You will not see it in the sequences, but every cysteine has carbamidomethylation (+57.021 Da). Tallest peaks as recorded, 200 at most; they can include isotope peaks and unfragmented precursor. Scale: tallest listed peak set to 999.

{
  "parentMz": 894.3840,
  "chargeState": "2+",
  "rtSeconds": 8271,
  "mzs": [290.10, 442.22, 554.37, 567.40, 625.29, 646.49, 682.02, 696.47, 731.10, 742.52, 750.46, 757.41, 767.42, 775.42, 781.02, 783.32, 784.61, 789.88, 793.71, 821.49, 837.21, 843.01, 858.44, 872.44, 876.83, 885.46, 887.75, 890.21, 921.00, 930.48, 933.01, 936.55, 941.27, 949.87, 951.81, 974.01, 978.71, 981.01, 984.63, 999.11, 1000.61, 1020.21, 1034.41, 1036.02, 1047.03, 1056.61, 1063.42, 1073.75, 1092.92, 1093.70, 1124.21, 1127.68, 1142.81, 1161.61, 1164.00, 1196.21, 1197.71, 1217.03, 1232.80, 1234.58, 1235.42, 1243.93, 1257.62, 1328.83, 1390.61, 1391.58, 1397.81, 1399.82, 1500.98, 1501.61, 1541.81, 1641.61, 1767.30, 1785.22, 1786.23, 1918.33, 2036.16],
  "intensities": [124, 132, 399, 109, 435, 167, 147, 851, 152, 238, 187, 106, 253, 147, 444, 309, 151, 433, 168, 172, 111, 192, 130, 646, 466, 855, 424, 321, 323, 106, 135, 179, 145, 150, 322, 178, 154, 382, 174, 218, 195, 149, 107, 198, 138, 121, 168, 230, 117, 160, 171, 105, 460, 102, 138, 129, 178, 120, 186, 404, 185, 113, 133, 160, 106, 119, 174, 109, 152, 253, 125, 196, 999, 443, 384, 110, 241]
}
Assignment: WTTAADFDLAAAYEDK
P(correct): 99%
Other possibilities: nothing close
Modifications: none
Elemental formula: C81H114N18O28
Monoisotopic mass: 1786.8050 Da
Error: -28.8 ppm
Matched intensity: 29%
Bonds covered: 11 of 15
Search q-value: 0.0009
Species: Desulfonema limicola
Peaks accounted for: y4 (554.37) | y5 (625.29) | y6 (696.47) | y7 (767.42) | y10 (1142.81) | y11 (1257.62) | y12 (1328.83) | y13 (1399.82) | y14 (1500.98) | b6 (646.49) | b12 (1234.58) | b13 (1397.81) | b15 (1641.61) | y7-NH3 (750.46) | b4-H2O (442.22) | b7-H2O (775.42) | precursor-H2O^2 (885.46) | b12 M+1 (1235.42)

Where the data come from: The sample was sourced from Desulfonema limicola str. Jadebusen. Sample details: strain: Jadebusen; material: cells; extract: whole-cell urea/thiourea lysate, tryptic in-solution digest (shotgun). The enzyme used for digestion was trypsin. Note that the instrument was Bruker Daltonics amaZon series. Fragment m/z values are accurate only to about 0.5.